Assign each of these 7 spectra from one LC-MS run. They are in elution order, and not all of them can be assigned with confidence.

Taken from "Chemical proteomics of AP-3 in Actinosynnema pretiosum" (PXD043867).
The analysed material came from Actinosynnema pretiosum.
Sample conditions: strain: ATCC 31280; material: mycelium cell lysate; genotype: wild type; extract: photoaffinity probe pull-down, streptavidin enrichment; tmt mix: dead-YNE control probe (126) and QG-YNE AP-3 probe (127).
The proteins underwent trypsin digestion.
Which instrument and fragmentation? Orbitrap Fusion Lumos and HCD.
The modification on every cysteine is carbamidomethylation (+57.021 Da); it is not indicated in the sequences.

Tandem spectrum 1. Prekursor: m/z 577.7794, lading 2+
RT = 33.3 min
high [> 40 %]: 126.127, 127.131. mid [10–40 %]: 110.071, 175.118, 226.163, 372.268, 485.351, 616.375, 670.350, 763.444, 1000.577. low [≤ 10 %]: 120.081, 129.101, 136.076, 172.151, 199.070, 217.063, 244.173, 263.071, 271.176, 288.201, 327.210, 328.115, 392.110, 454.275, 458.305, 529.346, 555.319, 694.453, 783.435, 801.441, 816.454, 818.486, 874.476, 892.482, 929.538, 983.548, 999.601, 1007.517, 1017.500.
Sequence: M(+15.99)N(+0.98)EFSAAVLR - 99%
Mods: oxidation on M1 and deamidation on N2 | Precursor error: +0.4 ppm
Annotated peaks: {"y(6)": 616.38, "y(7)": 763.44, "y(1)": 175.12, "imm. F": 120.08, "y(5)": 529.35, "b(2)": 263.07, "y(8)": 892.48, "b(2)-CH4SO": 199.07, "y(4)": 458.31, "y(8)-H2O": 874.48, "y(9)": 1007.52, "b(3)": 392.11, "y(2)-NH3": 271.18, "y(2)": 288.20, "b(3)-CH4SO": 328.12}

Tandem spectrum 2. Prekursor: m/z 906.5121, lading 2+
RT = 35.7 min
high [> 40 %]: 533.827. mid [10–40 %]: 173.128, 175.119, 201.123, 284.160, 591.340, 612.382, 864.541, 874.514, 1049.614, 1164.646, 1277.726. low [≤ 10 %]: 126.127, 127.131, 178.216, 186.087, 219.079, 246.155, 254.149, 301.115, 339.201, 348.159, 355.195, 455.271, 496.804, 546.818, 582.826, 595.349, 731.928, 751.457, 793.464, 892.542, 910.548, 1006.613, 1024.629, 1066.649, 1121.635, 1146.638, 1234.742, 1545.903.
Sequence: TVM(+15.99)AVLN(+0.98)GQLRPIQVR - 40%
Annotated peaks: {"y(9)^2+": 533.83, "y(5)": 612.38, "y(10)^2+": 591.34, "a(2)": 173.13, "y(7)-NH3": 864.54, "y(9)-NH3": 1049.61, "y(1)": 175.12, "y(10)-NH3": 1164.65, "precursor-CH4SO^2+": 874.51, "b(2)": 201.12, "b(3)-CH4SO": 284.16, "y(11)-NH3": 1277.73, "y(6)-NH3": 751.46, "b(3)": 348.16, "b(4)-CH4SO": 355.20, "int. GQ": 186.09, "int. PIQ": 339.20, "int. GQLR": 455.27, "int. M(+15.99)A": 219.08, "y(8)-NH3^2+": 496.80, "int. N(+0.98)GQ": 301.12, "y(9)": 1066.65, "y(10)-NH3^2+": 582.83}

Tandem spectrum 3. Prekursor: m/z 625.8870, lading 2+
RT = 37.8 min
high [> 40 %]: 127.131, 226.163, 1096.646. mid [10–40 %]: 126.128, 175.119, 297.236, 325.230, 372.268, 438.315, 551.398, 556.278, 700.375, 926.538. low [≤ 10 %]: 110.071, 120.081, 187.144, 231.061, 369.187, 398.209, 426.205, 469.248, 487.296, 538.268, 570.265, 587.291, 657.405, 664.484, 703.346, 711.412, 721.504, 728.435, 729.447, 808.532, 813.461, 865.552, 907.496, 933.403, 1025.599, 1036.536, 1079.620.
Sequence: PKVLILGSGPNR - 90%
Mods: none | Precursor error: +7.0 ppm
Annotated peaks: {"y(9)": 926.54, "b(4)": 438.32, "b(5)": 551.40, "y(1)": 175.12, "y(7)": 700.38, "y(6)": 587.29, "y(10)": 1025.60, "y(8)": 813.46, "b(6)": 664.48, "y(3)-NH3": 369.19, "b(7)": 721.50, "b(9)": 865.55, "y(4)-NH3": 426.21, "b(8)": 808.53, "y(6)-NH3": 570.27}

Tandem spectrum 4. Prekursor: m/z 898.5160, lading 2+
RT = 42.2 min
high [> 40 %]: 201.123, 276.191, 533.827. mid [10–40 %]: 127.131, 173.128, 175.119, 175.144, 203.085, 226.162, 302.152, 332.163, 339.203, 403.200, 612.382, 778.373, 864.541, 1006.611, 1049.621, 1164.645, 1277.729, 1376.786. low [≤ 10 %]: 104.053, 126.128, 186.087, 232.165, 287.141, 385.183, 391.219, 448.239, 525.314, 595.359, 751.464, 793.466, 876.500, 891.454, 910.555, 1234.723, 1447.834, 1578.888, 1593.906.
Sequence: TVMAVLN(+0.98)GQLRPIQVR - 90%
Mods: deamidation on N7 | Precursor error: +2.0 ppm
Annotated peaks: {"y(9)^2+": 533.83, "b(2)": 201.12, "a(2)": 173.13, "y(5)": 612.38, "y(9)-NH3": 1049.62, "b(3)": 332.16, "y(1)": 175.12, "y(11)-NH3": 1277.73, "y(7)-NH3": 864.54, "y(10)-NH3": 1164.65, "b(4)": 403.20, "int. MA": 203.09, "int. PIQ": 339.20, "int. VMA": 302.15, "y(13)-NH3": 1447.83, "y(5)-NH3": 595.36, "y(9)-NH3^2+": 525.31, "y(14)-NH3": 1578.89, "int. GQ": 186.09, "imm. M": 104.05}

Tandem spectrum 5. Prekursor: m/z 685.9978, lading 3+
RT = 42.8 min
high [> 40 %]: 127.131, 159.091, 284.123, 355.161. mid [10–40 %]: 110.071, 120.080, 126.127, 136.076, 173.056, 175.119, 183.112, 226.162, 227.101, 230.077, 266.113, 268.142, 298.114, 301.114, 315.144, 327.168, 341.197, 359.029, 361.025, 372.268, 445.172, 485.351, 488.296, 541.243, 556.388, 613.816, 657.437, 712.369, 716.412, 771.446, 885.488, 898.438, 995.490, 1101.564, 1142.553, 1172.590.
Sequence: N(+0.98)GAPAEM(+15.99)LLFPGEGHELTR - 85%
Mods: deamidation on N1 and oxidation on M7 | Precursor error: -0.8 ppm
Annotated peaks: {"y(9)": 995.49, "imm. F": 120.08, "y(1)": 175.12, "imm. H": 110.07, "y(10)": 1142.55, "y(8)": 898.44, "b(2)": 173.06, "y(6)": 712.37}

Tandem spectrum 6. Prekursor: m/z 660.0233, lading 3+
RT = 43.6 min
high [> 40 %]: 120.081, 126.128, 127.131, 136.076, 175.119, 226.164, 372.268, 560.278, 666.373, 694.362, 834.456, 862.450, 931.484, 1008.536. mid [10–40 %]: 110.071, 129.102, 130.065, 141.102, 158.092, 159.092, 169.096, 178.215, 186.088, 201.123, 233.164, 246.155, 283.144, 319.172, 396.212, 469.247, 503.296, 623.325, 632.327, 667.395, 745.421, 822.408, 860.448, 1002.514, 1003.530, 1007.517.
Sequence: RGPSAPGAPALAADLEALGSR picked at isotope +1 - 99%
Mods: none
Annotated peaks: {"b(8)": 694.36, "b(10)": 862.45, "y(1)": 175.12, "a(8)": 666.37, "y(9)": 931.48, "a(10)": 834.46, "y(7)": 745.42, "y(5)": 503.30, "y(10)": 1002.51, "b(9)^2+": 396.21, "y(8)": 860.45, "b(7)": 623.33, "b(5)": 469.25, "y(3)": 319.17, "y(1)-NH3": 158.09}

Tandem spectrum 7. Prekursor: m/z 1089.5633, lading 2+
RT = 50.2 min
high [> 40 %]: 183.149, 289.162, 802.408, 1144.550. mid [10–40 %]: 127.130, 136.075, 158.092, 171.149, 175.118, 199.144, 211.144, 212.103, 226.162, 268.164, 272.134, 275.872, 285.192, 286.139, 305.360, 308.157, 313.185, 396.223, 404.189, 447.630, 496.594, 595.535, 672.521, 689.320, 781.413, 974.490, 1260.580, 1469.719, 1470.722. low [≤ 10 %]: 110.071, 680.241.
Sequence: VVNPLGQPIDGLGDIVADDNR picked at isotope +1 - 90%
Mods: none
Annotated peaks: {"y(2)": 289.16, "y(11)": 1144.55, "y(7)": 802.41, "int. PL-CO": 183.15, "int. PL": 211.14, "y(14) M+1": 1470.72, "int. PLG": 268.16, "y(1)": 175.12, "y(14)": 1469.72, "int. PLGQ": 396.22, "b(2)": 199.14, "y(3)": 404.19, "a(2)": 171.15, "int. NP": 212.10, "int. IDG": 286.14, "y(2)-NH3": 272.13, "a(3)": 285.19, "y(6)": 689.32, "b(3)": 313.19, "y(1)-NH3": 158.09}